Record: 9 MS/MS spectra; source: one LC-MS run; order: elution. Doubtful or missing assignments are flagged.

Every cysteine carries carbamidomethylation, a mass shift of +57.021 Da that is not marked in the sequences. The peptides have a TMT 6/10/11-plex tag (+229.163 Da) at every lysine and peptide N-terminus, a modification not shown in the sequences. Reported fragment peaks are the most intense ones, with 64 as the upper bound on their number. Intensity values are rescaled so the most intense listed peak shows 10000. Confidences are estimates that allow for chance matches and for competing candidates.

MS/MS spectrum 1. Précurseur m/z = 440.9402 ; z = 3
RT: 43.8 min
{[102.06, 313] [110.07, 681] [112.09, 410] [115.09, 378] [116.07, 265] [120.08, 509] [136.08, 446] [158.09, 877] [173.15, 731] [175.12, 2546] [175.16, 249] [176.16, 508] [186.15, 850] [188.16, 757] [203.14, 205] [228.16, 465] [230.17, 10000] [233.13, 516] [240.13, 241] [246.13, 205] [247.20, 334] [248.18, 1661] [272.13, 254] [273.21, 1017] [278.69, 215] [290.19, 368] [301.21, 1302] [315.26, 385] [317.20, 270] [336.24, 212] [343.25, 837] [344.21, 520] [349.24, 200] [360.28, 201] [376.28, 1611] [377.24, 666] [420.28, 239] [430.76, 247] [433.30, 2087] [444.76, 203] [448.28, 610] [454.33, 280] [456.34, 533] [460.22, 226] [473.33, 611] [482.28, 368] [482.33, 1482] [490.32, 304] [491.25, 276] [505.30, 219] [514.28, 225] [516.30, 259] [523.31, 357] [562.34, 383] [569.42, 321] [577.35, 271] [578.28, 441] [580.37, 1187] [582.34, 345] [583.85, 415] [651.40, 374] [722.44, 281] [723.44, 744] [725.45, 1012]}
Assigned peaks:
376.28,y1
433.30,y2
562.34,y3
343.25,b1
444.76,b5^2+
482.33,b2-17
290.19,b3-17^2+
315.26,a1
102.06,imm(E)
112.09,imm(R-17)
136.08,imm(Y)
230.17,cleaved tag
Match: IRPYEGK (uncertain, 40%); else LRPYEGK (outside chance, 20%); else anything else (uncertain, 40%)

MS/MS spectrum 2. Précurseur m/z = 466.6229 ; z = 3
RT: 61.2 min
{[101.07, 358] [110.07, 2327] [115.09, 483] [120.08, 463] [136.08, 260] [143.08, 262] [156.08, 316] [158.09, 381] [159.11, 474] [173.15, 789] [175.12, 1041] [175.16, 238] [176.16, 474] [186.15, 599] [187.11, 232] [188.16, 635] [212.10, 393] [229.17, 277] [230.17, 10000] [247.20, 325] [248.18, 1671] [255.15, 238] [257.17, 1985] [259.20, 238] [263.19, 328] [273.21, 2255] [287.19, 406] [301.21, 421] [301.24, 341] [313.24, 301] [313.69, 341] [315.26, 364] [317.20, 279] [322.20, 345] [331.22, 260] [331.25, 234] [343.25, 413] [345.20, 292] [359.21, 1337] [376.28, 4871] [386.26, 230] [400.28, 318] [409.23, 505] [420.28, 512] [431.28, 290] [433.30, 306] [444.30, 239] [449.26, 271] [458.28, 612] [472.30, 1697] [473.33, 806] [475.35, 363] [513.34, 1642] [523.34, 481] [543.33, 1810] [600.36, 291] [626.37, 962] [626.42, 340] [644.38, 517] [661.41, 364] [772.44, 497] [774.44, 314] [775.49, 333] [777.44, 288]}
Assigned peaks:
376.28,y1
513.34,y2
257.17,y2^2+
626.42,y3
359.21,b1
472.30,b2
543.33,b3
644.38,b4
772.44,b5
626.37,b4-18
331.22,a1
444.30,a2
101.07,imm(Q)
110.07,imm(H)
230.17,cleaved tag
Match: ELATQIHK (probable, 95%)
Chemical formula: C57[13C]8H110N14[15N]2O17 | Theoretical neutral mass: 1396.8444 Da | Explained intensity: 56% | Residues the ladder does not order: none

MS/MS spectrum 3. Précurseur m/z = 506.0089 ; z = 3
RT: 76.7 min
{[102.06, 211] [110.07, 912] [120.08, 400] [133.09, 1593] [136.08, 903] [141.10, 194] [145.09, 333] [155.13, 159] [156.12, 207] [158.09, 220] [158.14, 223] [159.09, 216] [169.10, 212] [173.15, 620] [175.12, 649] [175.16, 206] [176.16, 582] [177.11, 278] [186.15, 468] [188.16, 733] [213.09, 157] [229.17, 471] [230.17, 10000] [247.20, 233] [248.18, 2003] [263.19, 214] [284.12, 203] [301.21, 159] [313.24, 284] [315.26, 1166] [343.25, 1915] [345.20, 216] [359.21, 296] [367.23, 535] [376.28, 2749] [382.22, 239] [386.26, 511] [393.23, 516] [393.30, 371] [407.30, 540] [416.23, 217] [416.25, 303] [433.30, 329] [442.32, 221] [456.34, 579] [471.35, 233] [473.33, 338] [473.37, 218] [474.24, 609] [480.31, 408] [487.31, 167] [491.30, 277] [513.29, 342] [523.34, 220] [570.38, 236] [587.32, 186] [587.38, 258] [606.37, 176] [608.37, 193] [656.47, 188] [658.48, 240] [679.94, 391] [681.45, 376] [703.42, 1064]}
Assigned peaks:
376.28,y1
606.37,y3
703.42,y4
587.38,y6^2+
343.25,b1
456.34,b2
407.30,b3^2+
487.31,y2-18
315.26,a1
102.06,imm(E)
230.17,cleaved tag
Match: ILKPTEK (favoured, 70%); else anything else (outside chance, 30%)

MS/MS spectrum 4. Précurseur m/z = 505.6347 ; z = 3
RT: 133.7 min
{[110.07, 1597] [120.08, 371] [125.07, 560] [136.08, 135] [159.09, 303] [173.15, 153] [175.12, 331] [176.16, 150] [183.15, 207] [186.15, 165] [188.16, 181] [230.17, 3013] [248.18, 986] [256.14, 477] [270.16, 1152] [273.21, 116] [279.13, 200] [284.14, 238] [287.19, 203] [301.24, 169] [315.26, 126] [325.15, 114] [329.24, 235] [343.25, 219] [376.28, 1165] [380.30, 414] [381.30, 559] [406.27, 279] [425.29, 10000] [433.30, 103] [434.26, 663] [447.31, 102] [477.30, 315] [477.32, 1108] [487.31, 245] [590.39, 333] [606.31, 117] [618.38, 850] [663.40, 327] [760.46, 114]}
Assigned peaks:
376.28,y1
477.32,y2
663.40,y3
760.46,y4
287.19,b1
434.26,b2
618.38,b4
406.27,a2
477.30,a3
590.39,a4
110.07,imm(H)
120.08,imm(F)
159.09,imm(W)
230.17,cleaved tag
Match: GFALHPWTK (probable, 95%)
Chemical formula: C68[13C]8H113N15[15N]2O15 | Theoretical neutral mass: 1513.8811 Da | Explained intensity: 38% | Residues the ladder does not order: A3-L4

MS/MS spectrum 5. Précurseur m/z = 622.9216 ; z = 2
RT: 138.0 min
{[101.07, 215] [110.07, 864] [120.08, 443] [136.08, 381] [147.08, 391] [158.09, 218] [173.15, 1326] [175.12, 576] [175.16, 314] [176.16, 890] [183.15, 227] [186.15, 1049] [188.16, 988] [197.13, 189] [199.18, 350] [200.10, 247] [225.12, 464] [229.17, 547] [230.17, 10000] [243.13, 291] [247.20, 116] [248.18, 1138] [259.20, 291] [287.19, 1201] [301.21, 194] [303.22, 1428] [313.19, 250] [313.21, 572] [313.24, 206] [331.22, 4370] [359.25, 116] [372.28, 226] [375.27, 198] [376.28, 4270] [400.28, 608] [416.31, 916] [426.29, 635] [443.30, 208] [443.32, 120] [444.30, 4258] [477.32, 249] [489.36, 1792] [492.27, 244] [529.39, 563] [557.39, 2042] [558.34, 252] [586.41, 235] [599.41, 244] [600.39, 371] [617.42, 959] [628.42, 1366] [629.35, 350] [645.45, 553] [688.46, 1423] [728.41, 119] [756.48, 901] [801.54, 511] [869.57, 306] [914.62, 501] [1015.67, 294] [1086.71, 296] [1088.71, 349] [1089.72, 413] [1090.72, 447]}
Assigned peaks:
376.28,y1
489.36,y2
617.42,y3
688.46,y4
801.54,y5
914.62,y6
331.22,b1
444.30,b2
557.39,b3
628.42,b4
756.48,b5
869.57,b6
359.25,y1-17
599.41,y3-18
600.39,y3-17
426.29,b2-18
303.22,a1
416.31,a2
529.39,a3
200.10,internal-AQ
313.19,internal-IAQ
101.07,imm(Q)
230.17,cleaved tag
Match: TLIAQLK (probable, 95%)
Chemical formula: C52[13C]8H107N11[15N]2O14 | Theoretical neutral mass: 1243.8270 Da | Explained intensity: 67% | Residues the ladder does not order: none

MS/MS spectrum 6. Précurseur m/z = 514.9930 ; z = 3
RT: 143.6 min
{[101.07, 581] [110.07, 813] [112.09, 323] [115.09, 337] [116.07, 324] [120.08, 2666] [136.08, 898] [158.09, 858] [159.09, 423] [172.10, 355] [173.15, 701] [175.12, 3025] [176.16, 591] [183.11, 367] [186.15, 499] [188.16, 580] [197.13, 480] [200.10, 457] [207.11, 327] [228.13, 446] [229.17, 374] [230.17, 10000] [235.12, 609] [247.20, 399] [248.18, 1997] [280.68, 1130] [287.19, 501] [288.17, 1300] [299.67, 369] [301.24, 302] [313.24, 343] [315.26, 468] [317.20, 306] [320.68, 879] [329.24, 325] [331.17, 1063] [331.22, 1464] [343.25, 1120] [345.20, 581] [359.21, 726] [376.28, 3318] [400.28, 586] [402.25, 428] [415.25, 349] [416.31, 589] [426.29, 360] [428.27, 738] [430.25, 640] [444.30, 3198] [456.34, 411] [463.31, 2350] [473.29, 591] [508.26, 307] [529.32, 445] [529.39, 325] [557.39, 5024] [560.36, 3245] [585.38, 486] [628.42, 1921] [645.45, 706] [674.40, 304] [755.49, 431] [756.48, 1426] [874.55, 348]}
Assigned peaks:
376.28,y1
463.31,y2
560.36,y3
280.68,y3^2+
674.40,y4
331.22,b1
444.30,b2
557.39,b3
628.42,b4
756.48,b5
426.29,b2-18
416.31,a2
529.39,a3
101.07,imm(Q)
230.17,cleaved tag
Match: TLLAQINPSK (secure, 99%)
Chemical formula: C64[13C]8H125N15[15N]2O19 | Theoretical neutral mass: 1541.9547 Da | Explained intensity: 52% | Residues the ladder does not order: none

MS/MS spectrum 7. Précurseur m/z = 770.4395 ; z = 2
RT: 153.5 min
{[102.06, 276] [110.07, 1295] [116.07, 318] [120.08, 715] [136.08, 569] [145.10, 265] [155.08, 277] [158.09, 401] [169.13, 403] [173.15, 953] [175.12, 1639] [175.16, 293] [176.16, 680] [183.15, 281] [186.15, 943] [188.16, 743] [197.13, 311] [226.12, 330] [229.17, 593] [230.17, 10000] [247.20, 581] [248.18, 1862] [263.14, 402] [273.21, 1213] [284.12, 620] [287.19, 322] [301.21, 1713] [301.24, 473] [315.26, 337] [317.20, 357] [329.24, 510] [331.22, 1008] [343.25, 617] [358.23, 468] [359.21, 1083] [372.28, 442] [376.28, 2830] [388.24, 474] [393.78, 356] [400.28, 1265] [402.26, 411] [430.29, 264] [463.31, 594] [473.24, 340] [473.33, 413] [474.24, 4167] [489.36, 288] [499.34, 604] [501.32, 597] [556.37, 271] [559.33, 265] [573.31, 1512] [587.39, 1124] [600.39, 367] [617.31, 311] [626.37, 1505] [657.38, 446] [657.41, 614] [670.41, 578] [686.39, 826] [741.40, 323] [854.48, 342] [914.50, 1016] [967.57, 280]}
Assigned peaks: no assignments
Match: no confident match

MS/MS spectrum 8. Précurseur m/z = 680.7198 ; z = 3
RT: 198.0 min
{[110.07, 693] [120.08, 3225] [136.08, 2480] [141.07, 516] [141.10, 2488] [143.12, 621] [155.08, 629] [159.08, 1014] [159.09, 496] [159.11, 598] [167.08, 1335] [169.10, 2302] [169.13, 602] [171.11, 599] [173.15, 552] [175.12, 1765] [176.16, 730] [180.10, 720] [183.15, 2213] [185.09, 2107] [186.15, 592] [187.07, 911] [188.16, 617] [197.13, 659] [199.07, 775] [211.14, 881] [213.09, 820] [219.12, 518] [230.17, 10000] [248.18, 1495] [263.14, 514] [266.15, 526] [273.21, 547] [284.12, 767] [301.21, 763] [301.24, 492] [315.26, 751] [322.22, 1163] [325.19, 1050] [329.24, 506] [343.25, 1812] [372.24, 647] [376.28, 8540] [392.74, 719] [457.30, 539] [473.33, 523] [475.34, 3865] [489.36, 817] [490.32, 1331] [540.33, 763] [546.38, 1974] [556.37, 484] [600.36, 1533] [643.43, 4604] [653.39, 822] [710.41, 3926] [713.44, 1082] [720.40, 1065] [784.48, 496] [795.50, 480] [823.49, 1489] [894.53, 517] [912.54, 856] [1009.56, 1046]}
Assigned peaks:
376.28,y1
475.34,y2
546.38,y3
643.43,y4
322.22,y4^2+
343.25,b1
490.32,b2
653.39,b3
710.41,b4
823.49,b5
894.53,b6
1009.56,b7
315.26,a1
795.50,a5
141.10,internal-PA-28
143.12,internal-GL-28
159.08,internal-AD-28
169.10,internal-PA
171.11,internal-GL
185.09,internal-DP-28
187.07,internal-AD
213.09,internal-DP
284.12,internal-DPA
120.08,imm(F)
136.08,imm(Y)
230.17,cleaved tag
Match: LFYGLADATTDPAVK (secure, 99%)
Chemical formula: C89[13C]8H152N18[15N]2O27 | Theoretical neutral mass: 2039.1345 Da | Explained intensity: 66% | Residues the ladder does not order: A8-D11

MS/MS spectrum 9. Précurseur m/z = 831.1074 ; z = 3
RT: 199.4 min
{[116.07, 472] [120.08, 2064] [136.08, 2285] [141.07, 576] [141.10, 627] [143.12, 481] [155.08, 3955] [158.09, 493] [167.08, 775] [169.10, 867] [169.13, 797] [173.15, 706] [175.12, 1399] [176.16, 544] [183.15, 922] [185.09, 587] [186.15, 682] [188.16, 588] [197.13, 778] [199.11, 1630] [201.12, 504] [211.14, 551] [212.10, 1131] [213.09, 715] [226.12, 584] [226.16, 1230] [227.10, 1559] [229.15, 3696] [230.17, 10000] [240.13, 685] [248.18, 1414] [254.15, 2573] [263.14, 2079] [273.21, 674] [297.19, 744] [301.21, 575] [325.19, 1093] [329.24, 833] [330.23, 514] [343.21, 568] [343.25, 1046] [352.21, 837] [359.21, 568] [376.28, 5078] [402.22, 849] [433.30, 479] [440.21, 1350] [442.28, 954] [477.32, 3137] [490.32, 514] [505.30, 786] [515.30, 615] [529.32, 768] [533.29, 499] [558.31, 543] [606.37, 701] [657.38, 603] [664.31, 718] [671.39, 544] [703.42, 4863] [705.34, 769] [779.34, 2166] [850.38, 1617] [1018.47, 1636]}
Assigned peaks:
376.28,y1
477.32,y2
606.37,y3
703.42,y4
352.21,y4^2+
402.22,b2
664.31,b4
779.34,b5
850.38,b6
343.21,y4-18^2+
1018.47,b8-18
254.15,internal-PGV
325.19,internal-PGVA
440.21,internal-PGVAD
120.08,imm(F)
230.17,cleaved tag
Match: GDFDDAVSLPGVADSLPETK (probable, 90%)
Chemical formula: C104[13C]8H177N23[15N]2O38 | Theoretical neutral mass: 2490.2895 Da | Explained intensity: 46% | Residues the ladder does not order: G1-D2, F3-D4, V7-L16

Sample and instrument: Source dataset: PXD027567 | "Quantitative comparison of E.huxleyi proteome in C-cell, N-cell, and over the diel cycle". The origin of the sample is Emiliania huxleyi. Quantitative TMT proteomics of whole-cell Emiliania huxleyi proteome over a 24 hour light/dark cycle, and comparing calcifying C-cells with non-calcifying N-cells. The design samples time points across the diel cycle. The peptides come from proteins digested with trypsin. Setup: Q Exactive HF, HCD.